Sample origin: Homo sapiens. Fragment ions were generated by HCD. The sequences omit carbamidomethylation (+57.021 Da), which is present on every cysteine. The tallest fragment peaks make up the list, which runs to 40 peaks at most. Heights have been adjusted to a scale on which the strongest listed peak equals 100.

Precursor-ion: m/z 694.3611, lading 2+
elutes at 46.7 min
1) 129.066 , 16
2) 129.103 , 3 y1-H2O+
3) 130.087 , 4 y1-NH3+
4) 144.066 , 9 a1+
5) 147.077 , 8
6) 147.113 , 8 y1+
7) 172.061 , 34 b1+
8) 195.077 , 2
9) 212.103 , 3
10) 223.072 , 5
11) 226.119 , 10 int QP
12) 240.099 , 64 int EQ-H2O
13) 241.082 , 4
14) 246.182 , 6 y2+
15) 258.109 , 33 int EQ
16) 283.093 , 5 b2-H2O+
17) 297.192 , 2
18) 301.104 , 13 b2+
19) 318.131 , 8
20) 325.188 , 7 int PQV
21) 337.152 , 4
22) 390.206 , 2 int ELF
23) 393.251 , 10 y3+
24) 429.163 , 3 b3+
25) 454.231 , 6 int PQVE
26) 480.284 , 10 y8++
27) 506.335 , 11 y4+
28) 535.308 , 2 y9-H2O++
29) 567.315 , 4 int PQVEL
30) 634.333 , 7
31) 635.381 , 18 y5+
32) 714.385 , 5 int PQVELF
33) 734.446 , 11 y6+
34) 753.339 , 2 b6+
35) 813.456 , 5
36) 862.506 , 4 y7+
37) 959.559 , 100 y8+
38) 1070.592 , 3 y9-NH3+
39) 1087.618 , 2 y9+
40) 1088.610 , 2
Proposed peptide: (+42.01)-EEQPQVELFVK, 99%
PTMs: acetylation on the N-terminus
Molecular formula: C63H98N14O21
Theoretical neutral mass: 1386.7031 Da
Error: +3.3 ppm
Species: Homo sapiens
Residues whose order the peaks leave open: none